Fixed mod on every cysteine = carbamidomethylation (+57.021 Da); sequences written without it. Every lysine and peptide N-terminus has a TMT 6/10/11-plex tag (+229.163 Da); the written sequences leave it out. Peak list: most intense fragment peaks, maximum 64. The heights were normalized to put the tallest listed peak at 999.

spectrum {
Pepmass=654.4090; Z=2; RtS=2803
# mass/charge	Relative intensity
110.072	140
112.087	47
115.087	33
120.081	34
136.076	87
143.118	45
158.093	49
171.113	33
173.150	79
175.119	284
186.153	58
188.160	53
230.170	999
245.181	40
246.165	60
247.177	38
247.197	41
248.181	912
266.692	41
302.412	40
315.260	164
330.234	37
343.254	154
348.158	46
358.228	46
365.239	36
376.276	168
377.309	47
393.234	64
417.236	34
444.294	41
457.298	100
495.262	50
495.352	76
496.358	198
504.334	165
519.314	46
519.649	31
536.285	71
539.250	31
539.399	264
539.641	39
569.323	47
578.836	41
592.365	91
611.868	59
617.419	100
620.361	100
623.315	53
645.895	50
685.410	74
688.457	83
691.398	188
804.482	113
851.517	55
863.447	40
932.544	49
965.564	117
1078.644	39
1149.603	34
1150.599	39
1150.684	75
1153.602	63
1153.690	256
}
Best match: INYAIQK, very high, 99%
Modifications: only the fixed ones; Elemental formula: C55[13C]8H104N12[15N]2O15; Calculated monoisotopic mass: 1306.8015 Da; Mass error: +1.5 ppm; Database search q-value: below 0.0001; Species: Synechococcus elongatus
Annotation:
| m/z | ion |
|---|---|
| 376.276 | y1 |
| 504.334 | y2 |
| 617.419 | y3 |
| 688.457 | y4 |
| 851.517 | y5 |
| 965.564 | y6 |
| 343.254 | b1 |
| 457.298 | b2 |
| 620.361 | b3 |
| 691.398 | b4 |
| 804.482 | b5 |
| 932.544 | b6 |
| 315.260 | a1 |
| 592.365 | a3 |
| 645.895 | precursor-17^2+ |
| 136.076 | Y immonium |
| 230.170 | cleaved tag |

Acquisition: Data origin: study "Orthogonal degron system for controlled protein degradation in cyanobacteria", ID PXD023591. organism=Synechococcus elongatus PCC 7942 = FACHB-805. Conditions of this sample: strain: PCC 7942; method: TMT labelling, nanoLC-MS/MS Q Exactive HF-X, HCD DDA; mixed conditions: uninduced, 2 h induced, 4 h induced degron system (3 replicates each). Cleaved with trypsin.